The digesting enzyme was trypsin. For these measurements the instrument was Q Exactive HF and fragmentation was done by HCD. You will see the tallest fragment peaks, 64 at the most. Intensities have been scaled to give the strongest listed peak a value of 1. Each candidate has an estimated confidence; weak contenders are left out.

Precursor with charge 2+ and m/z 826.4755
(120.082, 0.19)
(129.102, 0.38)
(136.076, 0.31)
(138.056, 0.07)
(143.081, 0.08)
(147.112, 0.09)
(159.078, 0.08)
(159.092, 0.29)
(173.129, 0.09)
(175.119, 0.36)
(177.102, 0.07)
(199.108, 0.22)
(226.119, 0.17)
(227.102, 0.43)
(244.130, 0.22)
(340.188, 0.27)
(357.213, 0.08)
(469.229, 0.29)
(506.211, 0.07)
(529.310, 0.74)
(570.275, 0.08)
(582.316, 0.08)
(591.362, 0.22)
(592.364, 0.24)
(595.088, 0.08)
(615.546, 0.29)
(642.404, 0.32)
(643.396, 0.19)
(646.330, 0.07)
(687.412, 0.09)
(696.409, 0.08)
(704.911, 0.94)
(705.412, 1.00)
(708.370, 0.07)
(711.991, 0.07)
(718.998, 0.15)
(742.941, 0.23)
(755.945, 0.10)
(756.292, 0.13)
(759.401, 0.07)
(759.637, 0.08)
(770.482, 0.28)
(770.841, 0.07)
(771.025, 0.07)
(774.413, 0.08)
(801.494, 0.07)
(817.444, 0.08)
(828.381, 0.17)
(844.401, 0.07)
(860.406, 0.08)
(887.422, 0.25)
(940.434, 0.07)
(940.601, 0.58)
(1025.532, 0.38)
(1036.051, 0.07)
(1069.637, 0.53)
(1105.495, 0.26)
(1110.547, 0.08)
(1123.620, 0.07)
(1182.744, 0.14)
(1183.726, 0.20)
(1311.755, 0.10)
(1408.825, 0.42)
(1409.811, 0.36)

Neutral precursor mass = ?
Subtract 1.00728 from the m/z and multiply the result by 2: 1650.936 Da.

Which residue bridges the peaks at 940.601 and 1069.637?
Gap of 129.036 observed, consistent with residue mass 129.043 for glutamate (E).

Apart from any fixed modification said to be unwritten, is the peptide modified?
No.

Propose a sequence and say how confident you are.
AATPELELGKLPLGSR
Probability correct: 0.99

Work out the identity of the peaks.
[(143.081, "b2+"), (175.119, "y1+"), (226.119, "b3-H2O+"), (244.130, "b3+"), (340.188, "internal PEL"), (469.229, "internal PELE"), (529.310, "y5+"), (582.316, "internal PELEL"), (642.404, "y6+"), (696.409, "y13-NH3++"), (704.911, "y13++"), (705.412, "y13++ M+1"), (770.482, "y7+"), (940.601, "y9+"), (1069.637, "y10+"), (1123.620, "b11+"), (1311.755, "y12+"), (1408.825, "y13+")]

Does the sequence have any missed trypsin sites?
1, C-terminal to K10.